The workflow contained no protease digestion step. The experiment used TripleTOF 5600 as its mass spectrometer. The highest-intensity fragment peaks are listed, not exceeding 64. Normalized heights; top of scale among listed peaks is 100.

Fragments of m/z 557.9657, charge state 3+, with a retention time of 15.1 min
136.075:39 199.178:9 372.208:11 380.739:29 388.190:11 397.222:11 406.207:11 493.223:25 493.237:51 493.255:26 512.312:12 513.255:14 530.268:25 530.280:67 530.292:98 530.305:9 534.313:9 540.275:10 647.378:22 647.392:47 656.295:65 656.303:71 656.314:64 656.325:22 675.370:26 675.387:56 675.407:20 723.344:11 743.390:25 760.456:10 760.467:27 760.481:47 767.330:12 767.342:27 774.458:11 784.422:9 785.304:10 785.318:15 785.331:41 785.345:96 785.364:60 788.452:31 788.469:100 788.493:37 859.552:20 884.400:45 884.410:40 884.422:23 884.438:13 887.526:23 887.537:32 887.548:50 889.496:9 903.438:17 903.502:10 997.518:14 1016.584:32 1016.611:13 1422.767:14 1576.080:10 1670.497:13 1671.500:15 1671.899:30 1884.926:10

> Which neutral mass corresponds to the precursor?
By the relation M = (m/z − 1.00728) × 3, M is 1670.875 Da.

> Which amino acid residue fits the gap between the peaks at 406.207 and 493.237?
A difference of 87.030 is observed; it matches serine (S), residue mass 87.032.

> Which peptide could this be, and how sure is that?
- LIREYIVEYSRSGS	confident

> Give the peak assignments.
b6 788.469
y7 785.345
y6 656.303
b5 675.387
y5 493.237
a5 647.392
y8 884.410
imm(Y) 136.075
b8 1016.584
b7 887.537
a6 760.467
a7 859.552
y9 997.518
b11 1422.767
b4 512.312
y7-H2O 767.330
y4 406.207
y4-H2O 388.190
y12²⁺ 723.344
a2 199.178

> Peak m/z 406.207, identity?
At m/z 406.207: y4, corresponding to the last 4 residues (RSGS), charge 1+.